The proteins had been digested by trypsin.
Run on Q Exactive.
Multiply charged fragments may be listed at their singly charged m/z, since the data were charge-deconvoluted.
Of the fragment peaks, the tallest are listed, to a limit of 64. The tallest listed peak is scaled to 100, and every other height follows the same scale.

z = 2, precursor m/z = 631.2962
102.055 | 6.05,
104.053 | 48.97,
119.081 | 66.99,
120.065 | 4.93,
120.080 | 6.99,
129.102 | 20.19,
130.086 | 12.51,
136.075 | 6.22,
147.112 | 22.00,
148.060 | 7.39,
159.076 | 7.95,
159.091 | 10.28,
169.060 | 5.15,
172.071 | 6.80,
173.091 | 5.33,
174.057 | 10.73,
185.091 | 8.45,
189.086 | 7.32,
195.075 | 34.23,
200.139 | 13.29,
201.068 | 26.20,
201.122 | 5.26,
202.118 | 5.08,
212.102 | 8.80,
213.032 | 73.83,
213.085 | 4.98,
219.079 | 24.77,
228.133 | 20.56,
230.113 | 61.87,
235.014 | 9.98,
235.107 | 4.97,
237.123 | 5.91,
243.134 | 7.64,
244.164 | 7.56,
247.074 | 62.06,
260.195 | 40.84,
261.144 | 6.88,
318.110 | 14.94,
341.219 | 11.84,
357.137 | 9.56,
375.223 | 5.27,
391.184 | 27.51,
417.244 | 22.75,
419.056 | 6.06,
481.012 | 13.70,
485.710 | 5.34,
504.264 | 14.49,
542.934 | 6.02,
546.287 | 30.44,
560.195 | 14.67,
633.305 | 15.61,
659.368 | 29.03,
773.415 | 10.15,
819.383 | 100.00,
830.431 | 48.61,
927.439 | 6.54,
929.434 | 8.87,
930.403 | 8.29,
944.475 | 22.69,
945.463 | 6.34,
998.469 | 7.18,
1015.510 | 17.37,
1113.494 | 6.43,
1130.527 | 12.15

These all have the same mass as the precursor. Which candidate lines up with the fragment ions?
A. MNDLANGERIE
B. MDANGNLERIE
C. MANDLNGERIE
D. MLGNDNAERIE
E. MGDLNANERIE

Option B.

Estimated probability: 0.99
Matched peaks:
| m/z | ion |
|---|---|
| 148.060 | y1 |
| 261.144 | y2 |
| 417.244 | y3 |
| 546.287 | y4 |
| 659.368 | y5 |
| 773.415 | y6 |
| 830.431 | y7 |
| 944.475 | y8 |
| 1015.510 | y9 |
| 1130.527 | y10 |
| 247.074 | b2 |
| 318.110 | b3 |
| 243.134 | y2-H2O |
| 219.079 | a2 |
| 102.055 | imm E |
| 104.053 | imm M |